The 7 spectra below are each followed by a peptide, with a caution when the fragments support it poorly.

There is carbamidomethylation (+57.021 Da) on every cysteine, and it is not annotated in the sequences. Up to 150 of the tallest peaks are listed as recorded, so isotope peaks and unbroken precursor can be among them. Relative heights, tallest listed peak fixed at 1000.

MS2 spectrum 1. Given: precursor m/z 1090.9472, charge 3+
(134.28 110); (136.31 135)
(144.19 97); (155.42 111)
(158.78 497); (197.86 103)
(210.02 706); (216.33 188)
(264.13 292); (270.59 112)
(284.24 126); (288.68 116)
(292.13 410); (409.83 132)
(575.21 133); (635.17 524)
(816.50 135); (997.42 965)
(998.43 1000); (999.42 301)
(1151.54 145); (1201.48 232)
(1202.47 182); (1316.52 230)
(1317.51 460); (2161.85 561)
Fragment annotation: no ion series assigned
ID: not identified
Measured neutral mass: 3269.820 Da

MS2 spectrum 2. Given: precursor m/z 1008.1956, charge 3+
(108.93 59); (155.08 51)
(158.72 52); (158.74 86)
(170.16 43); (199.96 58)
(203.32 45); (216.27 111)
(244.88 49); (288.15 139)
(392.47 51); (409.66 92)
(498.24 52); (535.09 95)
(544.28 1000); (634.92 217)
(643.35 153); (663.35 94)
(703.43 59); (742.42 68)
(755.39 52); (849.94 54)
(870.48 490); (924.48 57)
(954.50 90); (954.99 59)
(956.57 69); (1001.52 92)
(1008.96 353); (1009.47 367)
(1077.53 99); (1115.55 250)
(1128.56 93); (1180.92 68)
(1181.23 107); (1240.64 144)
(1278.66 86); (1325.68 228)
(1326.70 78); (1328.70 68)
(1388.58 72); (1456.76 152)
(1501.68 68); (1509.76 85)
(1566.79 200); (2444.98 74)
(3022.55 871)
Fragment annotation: no ion series assigned
ID: unidentified
Measured neutral mass: 3021.565 Da

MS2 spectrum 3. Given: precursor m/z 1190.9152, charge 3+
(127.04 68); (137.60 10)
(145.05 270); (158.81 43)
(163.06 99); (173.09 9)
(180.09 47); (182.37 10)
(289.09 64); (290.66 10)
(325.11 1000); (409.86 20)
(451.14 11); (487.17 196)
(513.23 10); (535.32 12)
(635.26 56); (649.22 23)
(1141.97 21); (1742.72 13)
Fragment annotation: no ion series assigned
ID: no reliable match
Measured neutral mass: 3569.724 Da

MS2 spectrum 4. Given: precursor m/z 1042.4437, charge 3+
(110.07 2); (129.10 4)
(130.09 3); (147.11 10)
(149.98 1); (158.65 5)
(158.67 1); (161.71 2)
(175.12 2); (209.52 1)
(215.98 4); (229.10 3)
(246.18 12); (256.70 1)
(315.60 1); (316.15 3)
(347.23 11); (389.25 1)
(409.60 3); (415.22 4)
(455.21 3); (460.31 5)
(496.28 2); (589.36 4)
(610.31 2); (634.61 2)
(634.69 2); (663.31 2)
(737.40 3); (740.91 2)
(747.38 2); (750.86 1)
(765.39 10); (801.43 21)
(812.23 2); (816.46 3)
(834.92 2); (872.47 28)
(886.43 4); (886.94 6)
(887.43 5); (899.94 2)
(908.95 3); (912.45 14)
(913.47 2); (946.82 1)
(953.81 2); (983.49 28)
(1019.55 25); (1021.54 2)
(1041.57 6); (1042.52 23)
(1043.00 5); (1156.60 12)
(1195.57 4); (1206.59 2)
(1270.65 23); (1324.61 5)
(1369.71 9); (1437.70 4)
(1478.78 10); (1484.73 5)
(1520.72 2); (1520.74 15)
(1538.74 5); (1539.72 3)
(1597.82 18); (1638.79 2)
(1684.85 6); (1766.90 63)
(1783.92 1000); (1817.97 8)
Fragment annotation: no ion series assigned
ID: unassigned
Measured neutral mass: 3124.309 Da

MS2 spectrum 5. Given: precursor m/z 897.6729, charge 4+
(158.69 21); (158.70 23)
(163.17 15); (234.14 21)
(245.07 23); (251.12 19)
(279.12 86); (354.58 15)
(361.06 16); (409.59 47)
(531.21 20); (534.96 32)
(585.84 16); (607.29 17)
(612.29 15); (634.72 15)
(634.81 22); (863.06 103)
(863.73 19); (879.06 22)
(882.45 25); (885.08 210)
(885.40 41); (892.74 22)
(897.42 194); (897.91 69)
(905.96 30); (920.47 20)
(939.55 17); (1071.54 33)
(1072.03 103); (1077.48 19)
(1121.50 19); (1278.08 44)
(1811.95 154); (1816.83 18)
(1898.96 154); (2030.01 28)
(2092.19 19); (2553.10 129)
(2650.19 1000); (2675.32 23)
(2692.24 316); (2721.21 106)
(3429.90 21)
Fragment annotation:
- y(2), 234.14
- int DE, 245.07
- a(2), 251.12
- b(2), 279.12
- b(5), 607.29
- b(8)-H2O, 920.47
- y(18)^2, 1077.48
- y(22), 2553.10
- y(23), 2650.19
- y(24), 2721.21
ID: FMVQTIFAPPNTSDM[Oxidation]EAVWKEAKPDELM[Oxidation]DSK (0.60); something unlisted (0.40)
Measured neutral mass: 3586.662 Da

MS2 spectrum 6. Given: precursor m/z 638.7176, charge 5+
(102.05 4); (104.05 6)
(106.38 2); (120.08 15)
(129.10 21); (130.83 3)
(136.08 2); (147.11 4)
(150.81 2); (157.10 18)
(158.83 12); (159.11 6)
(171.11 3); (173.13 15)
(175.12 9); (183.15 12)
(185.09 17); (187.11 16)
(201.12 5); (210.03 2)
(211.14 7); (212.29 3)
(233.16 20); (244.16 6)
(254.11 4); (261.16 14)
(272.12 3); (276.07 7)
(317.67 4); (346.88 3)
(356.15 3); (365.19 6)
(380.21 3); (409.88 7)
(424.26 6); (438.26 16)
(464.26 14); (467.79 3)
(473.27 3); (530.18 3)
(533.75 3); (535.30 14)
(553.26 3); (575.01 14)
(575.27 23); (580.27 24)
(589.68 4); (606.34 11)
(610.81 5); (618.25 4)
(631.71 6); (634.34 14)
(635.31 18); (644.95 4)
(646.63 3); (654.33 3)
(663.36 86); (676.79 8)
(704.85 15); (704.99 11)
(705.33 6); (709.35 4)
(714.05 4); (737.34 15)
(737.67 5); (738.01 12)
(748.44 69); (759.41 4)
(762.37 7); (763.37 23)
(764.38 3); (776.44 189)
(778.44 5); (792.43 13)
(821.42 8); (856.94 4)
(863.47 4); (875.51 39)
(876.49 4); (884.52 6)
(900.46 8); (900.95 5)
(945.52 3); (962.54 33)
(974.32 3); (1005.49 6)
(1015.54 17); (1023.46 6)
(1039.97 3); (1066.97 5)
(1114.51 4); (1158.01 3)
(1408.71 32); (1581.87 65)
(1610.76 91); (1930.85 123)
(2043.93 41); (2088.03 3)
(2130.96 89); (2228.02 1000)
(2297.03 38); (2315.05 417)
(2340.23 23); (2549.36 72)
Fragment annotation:
- imm. E, 102.05
- imm. M, 104.05
- y(1)-H2O, 129.10
- imm. Y, 136.08
- y(1), 147.11
- y(4)^3, 159.11
- a(2), 173.13
- b(2), 201.12
- y(8)^2, 438.26
- y(9)-NH3^2, 473.27
- prec-NH3^5, 635.31
- y(8), 875.51
- y(9)-NH3, 945.52
- y(9), 962.54
- b(18)^2, 1114.51
- b(19)^2, 1158.01
- b(18), 2228.02
- b(19)-H2O, 2297.03
- b(19), 2315.05
ID: VTNELYTVM[Oxidation]KTYHMYHAESISAESKLK (0.30); VTNELYTVMKTYHM[Oxidation]YHAESISAESKLK (0.30); something unlisted (0.40)
The doubt is over which residue is modified.
Measured neutral mass: 3188.552 Da

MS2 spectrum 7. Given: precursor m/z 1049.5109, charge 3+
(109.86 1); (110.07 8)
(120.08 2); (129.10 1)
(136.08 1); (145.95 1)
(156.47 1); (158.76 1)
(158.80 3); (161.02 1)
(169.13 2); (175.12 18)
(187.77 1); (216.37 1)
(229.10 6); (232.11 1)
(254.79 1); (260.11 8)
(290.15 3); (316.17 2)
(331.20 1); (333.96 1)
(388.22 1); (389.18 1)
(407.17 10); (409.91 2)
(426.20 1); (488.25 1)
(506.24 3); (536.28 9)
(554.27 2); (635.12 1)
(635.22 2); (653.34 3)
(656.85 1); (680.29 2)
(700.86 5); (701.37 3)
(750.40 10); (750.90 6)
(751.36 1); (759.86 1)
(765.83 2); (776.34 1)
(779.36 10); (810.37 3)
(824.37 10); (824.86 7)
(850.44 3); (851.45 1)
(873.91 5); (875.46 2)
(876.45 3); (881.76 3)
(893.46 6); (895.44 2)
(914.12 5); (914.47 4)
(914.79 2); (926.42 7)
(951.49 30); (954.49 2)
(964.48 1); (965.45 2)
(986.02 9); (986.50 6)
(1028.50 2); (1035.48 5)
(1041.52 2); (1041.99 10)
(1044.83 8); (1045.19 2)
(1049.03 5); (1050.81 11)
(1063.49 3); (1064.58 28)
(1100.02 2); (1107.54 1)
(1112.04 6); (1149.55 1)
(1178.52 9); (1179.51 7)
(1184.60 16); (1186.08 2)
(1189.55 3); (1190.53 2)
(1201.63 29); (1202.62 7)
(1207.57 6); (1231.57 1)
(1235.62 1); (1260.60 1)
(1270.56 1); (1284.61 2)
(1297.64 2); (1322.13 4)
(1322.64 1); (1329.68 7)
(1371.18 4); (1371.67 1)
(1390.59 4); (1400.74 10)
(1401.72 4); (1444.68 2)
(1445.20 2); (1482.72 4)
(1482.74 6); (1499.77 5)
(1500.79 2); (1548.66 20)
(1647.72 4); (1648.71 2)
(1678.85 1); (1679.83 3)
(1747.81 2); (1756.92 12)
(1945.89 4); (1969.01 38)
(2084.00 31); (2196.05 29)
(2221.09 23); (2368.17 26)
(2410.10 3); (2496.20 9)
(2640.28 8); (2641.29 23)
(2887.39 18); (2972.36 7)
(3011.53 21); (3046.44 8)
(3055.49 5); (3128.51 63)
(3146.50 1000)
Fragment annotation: no ion series assigned
ID: no confident match
Measured neutral mass: 3145.511 Da

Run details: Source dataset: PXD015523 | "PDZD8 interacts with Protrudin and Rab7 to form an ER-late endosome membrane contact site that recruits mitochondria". This one is from Homo sapiens. The peptides come from proteins digested with trypsin. Which instrument? Q Exactive Plus. The peak lists were processed by MaxQuant, which moves fragments of known charge to their 1+ m/z.